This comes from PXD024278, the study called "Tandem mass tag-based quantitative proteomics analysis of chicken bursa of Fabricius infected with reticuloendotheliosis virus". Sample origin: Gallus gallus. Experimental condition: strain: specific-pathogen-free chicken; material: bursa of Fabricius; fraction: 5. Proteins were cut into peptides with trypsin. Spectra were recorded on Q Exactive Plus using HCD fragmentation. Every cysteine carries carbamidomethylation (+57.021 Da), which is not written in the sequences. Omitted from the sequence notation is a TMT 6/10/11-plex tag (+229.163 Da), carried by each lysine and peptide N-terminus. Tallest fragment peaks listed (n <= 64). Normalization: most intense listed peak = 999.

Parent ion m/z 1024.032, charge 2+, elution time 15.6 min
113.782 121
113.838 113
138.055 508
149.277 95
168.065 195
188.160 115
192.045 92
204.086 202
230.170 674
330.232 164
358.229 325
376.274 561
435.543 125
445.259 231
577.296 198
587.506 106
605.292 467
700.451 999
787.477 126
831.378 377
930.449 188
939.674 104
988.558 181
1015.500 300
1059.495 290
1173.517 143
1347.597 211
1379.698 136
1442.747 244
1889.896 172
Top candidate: QSCPEVENSSPGGIK [near certain]
PTMs: only the fixed ones
Chemical formula: C80[13C]8H145N21[15N]2O30S
Calculated mass: 2046.0457 Da
Explained intensity: 73%
Cleavages seen: 10 of 14
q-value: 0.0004
Protein match: Medium-chain acyl-CoA ligase ACSF2, mitochondrial (ACSF2, A0A8V1AJQ5)
Stretches of unproven order: P4-E5, P11-I14
Annotated peaks:
y5 700.45
tag ion 230.17
y1 376.27
b3 605.29
b5 831.38
b1 358.23
parent-NH3^2+ 1015.50
b7 1059.50
y12 1442.75
b2 445.26
b10 1347.60
a3 577.30
b6 930.45
y8 988.56
a1 330.23
b8 1173.52
y6 787.48